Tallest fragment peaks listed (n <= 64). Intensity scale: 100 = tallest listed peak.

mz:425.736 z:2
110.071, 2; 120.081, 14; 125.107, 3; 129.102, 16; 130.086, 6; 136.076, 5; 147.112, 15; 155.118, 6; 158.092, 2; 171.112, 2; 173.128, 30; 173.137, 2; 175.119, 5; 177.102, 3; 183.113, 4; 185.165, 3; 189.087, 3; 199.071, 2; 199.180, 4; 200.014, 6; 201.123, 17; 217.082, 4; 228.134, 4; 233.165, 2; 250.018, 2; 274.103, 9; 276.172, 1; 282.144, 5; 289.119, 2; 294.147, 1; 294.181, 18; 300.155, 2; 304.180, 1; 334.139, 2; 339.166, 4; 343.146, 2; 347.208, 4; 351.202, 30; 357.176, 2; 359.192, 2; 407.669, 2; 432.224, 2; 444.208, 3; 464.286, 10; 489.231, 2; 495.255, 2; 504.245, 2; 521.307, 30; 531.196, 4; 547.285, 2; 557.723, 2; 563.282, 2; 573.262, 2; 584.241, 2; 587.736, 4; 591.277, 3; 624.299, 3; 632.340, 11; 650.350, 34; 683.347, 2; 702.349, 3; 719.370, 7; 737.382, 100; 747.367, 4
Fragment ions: y1 = 147.112, y2 = 294.181, y3 = 351.202, y4 = 464.286, y5 = 521.307, y6 = 650.350, y7 = 737.382, b2 = 201.123, y1-H2O = 129.102, y1-NH3 = 130.086, y2-H2O = 276.172, y6-H2O = 632.340, y7-H2O = 719.370, b2-H2O = 183.113, a2 = 173.128, internal-GL = 171.112, internal-SE-CO = 189.087, internal-SE-H2O = 199.071, internal-SE = 217.082, internal-GLG = 228.134, internal-SEG = 274.103, internal-EGL-H2O = 282.144, internal-EGL = 300.155, internal-EGLG = 357.176, immonium F = 120.081
Putative peptide: LSEGLGFK 99%
Theoretical neutral mass: 849.4596 Da
Matched intensity: 78%
Cleavages seen: 7 of 7
Order not shown by the fragments: none

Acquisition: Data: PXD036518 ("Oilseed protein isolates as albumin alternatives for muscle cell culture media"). Conditions of this sample: organism: Glycine max; material: soybean protein isolate; extract: alkaline extraction, acid precipitation, soluble at pH 7.2, ultrafiltration 3 kDa. The enzyme used for digestion was trypsin. The fragmentation method was HCD, and the measurements were made on Orbitrap Exploris 480.